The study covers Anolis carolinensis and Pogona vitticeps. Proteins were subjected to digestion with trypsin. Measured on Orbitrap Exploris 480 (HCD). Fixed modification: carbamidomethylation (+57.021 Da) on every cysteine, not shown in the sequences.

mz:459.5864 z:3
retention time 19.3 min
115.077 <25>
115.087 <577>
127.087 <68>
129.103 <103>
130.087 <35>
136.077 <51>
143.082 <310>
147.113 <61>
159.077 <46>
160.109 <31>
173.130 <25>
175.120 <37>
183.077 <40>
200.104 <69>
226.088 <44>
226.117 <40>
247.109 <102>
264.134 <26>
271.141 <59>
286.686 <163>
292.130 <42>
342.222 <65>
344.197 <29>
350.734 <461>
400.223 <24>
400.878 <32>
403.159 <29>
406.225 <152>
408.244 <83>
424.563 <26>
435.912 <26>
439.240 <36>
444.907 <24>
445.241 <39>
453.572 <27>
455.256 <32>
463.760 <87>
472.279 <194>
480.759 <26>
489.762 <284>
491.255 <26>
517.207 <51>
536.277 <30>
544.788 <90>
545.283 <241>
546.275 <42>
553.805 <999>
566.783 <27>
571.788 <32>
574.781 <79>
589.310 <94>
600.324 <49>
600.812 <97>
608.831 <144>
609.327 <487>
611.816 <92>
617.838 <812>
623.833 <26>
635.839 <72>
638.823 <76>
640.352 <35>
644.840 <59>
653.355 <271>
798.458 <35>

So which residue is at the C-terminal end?
Lysine, written K.

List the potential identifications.
* AAQYQDQRLRK (99%)

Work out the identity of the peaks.
553.805 y8++, 617.838 y9++, 115.087 a2, 609.327 y9-NH3++, 350.734 y5++, 143.082 b2, 653.355 y10++, 472.279 y7++, 608.831 y9-H2O++, 129.103 y1-H2O, 463.760 y7-NH3++, 408.244 y6++, 200.104 internal AQ, 342.222 y5-NH3++, 147.113 y1, 271.141 b3, 644.840 y10-NH3++, 136.077 immonium Y, 292.130 internal QY, 798.458 y6-NH3, 130.087 y1-NH3, 264.134 internal QY-CO